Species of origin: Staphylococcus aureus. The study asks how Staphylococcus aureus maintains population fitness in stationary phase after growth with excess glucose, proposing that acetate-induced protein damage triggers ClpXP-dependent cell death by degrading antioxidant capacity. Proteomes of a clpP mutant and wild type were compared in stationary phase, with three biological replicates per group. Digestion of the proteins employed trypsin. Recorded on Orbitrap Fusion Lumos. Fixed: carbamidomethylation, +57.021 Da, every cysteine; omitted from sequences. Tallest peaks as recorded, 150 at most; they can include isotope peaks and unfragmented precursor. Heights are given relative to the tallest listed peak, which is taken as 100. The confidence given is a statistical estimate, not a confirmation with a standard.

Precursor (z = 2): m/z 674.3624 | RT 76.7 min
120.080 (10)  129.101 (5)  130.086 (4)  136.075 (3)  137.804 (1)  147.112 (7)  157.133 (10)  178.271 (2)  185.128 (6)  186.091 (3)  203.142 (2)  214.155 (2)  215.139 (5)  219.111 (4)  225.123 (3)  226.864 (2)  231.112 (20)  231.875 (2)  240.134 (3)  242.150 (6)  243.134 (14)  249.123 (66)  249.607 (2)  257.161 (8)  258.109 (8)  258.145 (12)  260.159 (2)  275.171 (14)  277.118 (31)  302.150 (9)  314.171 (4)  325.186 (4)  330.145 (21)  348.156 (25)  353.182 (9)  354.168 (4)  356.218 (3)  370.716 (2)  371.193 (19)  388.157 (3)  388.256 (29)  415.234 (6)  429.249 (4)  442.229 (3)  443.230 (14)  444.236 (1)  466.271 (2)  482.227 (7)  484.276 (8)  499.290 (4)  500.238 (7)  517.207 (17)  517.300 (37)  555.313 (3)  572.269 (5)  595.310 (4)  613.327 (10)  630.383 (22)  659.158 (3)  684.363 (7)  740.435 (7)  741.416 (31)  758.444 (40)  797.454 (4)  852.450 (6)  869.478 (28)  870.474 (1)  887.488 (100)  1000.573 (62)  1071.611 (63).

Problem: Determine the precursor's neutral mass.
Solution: 1346.710 Da, i.e. (m/z − 1.00728) × 2.

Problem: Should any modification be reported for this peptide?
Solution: None to report.

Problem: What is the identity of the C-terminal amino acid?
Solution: K (lysine).

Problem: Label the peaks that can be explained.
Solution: 147.112 y1 +K, 275.171 y2 +Q, 388.256 y3 +L, 517.300 y4 +E, 630.383 y5 +I, 758.444 y6 +Q, 887.488 y7 +E, 1000.573 y8 +L, 1071.611 y9 +A, 277.118 b2 +EF, 348.156 b3 +A, 129.101 y1-H2O, 130.086 y1-NH3, 257.161 y2-H2O, 258.145 y2-NH3, 499.290 y4-H2O, 740.435 y6-H2O, 741.416 y6-NH3, 370.716 y6-H2O++, 869.478 y7-H2O, 330.145 b3-H2O, 443.230 b4-H2O, 572.269 b5-H2O, 249.123 a2, 157.133 int. AL-CO, 185.128 int. AL, 214.155 int. QI-CO, 215.139 int. LE-CO, 219.111 int. FA, 225.123 int. LE-H2O, 242.150 int. QI, 243.134 int. LE, 258.109 int. EQ, 314.171 int. ALE, 353.182 int. LEQ-H2O, 356.218 int. IEL, 371.193 int. LEQ, 442.229 int. ALEQ, 484.276 int. LEQI, 500.238 int. EQIE, 120.080 imm F, 444.236 b4-H2O M+1, 870.474 y7-H2O M+1

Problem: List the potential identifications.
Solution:
#1 EFALEQIELQK: high, 99%

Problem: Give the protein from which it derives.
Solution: Isoleucine--tRNA ligase (ileS, P41972), residues 126 to 136 (other genes whose proteins hold it: 2).

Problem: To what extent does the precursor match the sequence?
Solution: We calculate m/z 674.3614, so the error is +1.5 ppm.